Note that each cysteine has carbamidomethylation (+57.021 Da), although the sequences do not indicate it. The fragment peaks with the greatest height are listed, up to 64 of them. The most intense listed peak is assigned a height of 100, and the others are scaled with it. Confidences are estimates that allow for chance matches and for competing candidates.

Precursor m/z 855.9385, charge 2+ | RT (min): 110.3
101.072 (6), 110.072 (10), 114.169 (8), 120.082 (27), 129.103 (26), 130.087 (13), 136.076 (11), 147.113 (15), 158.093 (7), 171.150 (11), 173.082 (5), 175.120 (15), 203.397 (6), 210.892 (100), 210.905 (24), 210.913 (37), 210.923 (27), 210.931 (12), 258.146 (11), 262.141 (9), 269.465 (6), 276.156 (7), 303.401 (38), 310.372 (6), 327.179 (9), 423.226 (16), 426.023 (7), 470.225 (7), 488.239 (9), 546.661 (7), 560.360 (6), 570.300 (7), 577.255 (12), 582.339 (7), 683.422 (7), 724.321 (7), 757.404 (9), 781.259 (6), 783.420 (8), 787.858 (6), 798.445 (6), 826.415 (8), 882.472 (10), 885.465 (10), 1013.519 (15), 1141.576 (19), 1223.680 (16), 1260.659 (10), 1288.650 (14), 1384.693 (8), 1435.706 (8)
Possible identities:
1. [Formyl]-AARPYGIGAQQFFEK [fair, 70%]
2. something unlisted [speculative, 30%]
Precursor neutral mass: 1709.862 Da
Interpreted peaks:
101.072 6 imm. Q
110.072 10 none
114.169 8 none
120.082 27 imm. F
129.103 26 y1-H2O
130.087 13 y1-NH3
136.076 11 imm. Y
147.113 15 y1
158.093 7 none
171.150 11 none
173.082 5 none
175.120 15 none
203.397 6 none
210.892 100 none
210.905 24 none
210.913 37 none
210.923 27 none
210.931 12 none
258.146 11 y2-H2O
262.141 9 none
269.465 6 none
276.156 7 y2
303.401 38 none
310.372 6 none
327.179 9 b3
423.226 16 y3
426.023 7 none
470.225 7 none
488.239 9 none
546.661 7 none
560.360 6 none
570.300 7 y4
577.255 12 none
582.339 7 none
683.422 7 none
724.321 7 none
757.404 9 b7
781.259 6 none
783.420 8 none
787.858 6 none
798.445 6 none
826.415 8 y6
882.472 10 none
885.465 10 b9
1013.519 15 b10
1141.576 19 b11
1223.680 16 none
1260.659 10 a12
1288.650 14 b12
1384.693 8 y12
1435.706 8 b13

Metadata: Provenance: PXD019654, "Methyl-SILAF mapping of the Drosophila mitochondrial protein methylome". Species: Drosophila melanogaster. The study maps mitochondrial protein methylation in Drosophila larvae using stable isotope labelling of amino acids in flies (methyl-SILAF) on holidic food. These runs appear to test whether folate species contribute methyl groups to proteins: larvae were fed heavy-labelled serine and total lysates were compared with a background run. The peptides result from digestion with trypsin. Fragmentation technique: HCD.